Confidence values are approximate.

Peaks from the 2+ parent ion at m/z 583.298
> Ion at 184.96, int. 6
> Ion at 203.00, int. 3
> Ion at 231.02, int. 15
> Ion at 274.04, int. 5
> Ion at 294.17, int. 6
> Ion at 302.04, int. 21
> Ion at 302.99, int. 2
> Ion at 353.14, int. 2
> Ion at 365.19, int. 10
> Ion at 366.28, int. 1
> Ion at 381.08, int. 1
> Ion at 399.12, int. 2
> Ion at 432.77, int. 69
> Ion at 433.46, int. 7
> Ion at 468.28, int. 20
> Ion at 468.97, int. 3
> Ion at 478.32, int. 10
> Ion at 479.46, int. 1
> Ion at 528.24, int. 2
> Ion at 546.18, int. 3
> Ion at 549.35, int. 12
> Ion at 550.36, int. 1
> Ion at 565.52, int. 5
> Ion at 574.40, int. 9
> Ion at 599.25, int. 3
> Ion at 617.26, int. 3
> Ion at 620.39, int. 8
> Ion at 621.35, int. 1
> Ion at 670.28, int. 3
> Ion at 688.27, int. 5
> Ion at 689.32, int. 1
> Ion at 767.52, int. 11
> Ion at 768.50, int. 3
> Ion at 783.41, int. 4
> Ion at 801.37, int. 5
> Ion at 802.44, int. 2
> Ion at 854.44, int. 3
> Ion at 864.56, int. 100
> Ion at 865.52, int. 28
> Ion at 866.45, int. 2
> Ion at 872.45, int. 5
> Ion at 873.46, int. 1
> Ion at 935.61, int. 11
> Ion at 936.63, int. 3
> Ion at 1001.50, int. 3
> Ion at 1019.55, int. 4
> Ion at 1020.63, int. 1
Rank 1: DDAPFAALAFK
Confidence in the match: firm, 99%
Mods: none
Chemical formula: C55H80N12O16
Calculated mass: 1164.5815 Da
Share of listed intensity explained: 94%
Backbone bonds with an ion: 9 of 10
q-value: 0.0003
Source protein: Elongation factor G (fusA, A0A7V9ZAA2)
Residues: 304-314
Protein's organism: Thermaerobacillus caldiproteolyticus
Residues the ladder does not order: none
Matched peaks: a2+ at 203.00; b2+ at 231.02; a3+ at 274.04; y2+ at 294.17; b3+ at 302.04; y3+ at 365.19; y3+ M+1 at 366.28; b4+ at 399.12; y8++ at 432.77; y9++ at 468.28; y4+ at 478.32; y4+ M+1 at 479.46; b5-H2O+ at 528.24; b5+ at 546.18; y5+ at 549.35; y5+ M+1 at 550.36; prec-H2O++ at 574.40; b6-H2O+ at 599.25; b6+ at 617.26; y6+ at 620.39; y6+ M+1 at 621.35; b7-H2O+ at 670.28; b7+ at 688.27; b7+ M+1 at 689.32; y7+ at 767.52; y7+ M+1 at 768.50; b8-H2O+ at 783.41; b8+ at 801.37; b8+ M+1 at 802.44; b9-H2O+ at 854.44; y8+ at 864.56; y8+ M+1 at 865.52; b9+ at 872.45; b9+ M+1 at 873.46; y9+ at 935.61; y9+ M+1 at 936.63; b10-H2O+ at 1001.50; b10+ at 1019.55; b10+ M+1 at 1020.63

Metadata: Sample organism: Thermaerobacillus caldiproteolyticus. Conditions of this sample: strain: 1A02591; material: culture supernatant (secretome); medium: casein medium (0.3% casein, 0.2% yeast extract, artificial seawater, pH 7.5); time: 12 h growth at 55°C; extract: TCA/acetone precipitated proteins, trypsin digest; genome: JAEILW000000000. The digestion used trypsin. Peptides were fragmented with CID and the spectra were recorded on LTQ Orbitrap Elite. MS2 resolution: low (0.5 m/z tolerance).